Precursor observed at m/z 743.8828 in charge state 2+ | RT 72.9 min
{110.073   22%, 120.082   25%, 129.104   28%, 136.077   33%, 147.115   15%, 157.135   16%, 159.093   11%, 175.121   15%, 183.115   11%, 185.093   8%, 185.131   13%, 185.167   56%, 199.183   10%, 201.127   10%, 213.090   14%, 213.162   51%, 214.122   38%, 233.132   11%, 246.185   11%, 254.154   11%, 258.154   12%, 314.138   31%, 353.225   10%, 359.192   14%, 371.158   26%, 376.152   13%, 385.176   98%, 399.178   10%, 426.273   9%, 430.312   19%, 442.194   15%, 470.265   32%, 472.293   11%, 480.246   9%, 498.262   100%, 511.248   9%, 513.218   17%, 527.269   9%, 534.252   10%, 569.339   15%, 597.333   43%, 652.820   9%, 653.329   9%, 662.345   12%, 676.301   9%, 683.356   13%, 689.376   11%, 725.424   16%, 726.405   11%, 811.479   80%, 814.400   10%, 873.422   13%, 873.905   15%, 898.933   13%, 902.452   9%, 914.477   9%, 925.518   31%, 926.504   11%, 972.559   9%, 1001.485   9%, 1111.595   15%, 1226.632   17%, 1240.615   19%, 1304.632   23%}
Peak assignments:
mz,ion
175.121,y1
472.293,y4
811.479,y7
925.518,y8
1111.595,y9
1226.632,y10
662.345,y11^2
376.152,b3
653.329,y11-18^2
233.132,a2
136.077,immonium Y
159.093,immonium W
Likeliest peptide: YPDWNPEILPSR 0.99
Precursor mass error: +17.4 ppm | Cleavages seen: 7 of 11 | Protein match: Zinc finger protein 638 (ZNF638, Q14966) | Location: 461-472 | Observed mass: 1485.751 Da | Termini: one end was not made by the enzyme | Order not fixed by the main ion series: P6-I8, L9-S11

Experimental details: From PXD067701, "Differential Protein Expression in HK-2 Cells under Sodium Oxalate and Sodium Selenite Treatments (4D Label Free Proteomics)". This sample is of Homo sapiens origin. Conditions of this sample: strain: HK-2; material: cells; treatment: sodium oxalate. Digest: trypsin. Run on Q Exactive, fragmented with HCD.